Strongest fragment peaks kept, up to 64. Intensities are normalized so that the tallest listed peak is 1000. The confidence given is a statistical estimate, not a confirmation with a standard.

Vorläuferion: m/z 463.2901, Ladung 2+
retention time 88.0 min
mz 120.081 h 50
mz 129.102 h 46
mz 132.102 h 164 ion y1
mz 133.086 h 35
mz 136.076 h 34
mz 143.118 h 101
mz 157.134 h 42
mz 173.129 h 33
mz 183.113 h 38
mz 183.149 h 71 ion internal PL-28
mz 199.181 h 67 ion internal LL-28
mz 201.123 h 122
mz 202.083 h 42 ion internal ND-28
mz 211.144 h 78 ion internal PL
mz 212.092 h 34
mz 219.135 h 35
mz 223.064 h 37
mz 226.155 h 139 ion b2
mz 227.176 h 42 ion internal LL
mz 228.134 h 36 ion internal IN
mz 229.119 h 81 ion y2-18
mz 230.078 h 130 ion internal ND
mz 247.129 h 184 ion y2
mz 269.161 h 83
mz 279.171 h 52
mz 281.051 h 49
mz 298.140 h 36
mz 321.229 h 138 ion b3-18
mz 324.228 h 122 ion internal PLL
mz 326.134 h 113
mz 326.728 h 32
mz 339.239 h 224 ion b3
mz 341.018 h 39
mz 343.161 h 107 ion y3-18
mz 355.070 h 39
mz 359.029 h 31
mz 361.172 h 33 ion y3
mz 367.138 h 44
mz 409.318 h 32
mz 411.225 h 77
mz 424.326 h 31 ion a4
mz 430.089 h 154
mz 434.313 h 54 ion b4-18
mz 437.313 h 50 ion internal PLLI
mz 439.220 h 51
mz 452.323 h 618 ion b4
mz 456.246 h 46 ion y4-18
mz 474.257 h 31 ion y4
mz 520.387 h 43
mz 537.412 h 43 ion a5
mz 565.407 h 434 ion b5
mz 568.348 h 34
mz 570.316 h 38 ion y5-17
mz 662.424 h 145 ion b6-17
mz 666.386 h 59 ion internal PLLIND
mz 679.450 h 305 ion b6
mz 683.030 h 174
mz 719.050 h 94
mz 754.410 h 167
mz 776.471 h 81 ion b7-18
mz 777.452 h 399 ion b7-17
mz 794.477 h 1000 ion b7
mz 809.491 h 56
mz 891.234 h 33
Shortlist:
- KPLLINDL (0.50)
- KPLLLNDL (0.50)
Observed mass: 924.566 Da

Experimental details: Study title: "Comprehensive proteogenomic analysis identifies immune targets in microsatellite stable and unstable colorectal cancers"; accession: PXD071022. The sample analysed here came from Homo sapiens. Sample conditions: material: primary tumor tissue (colon); clinical group: gastrointestinal stromal tumor; extract: HLA class I peptides (W6/32 immunoprecipitation). Sample preparation did not include digestion with a protease. Tandem mass spectra were obtained on Orbitrap Ascend.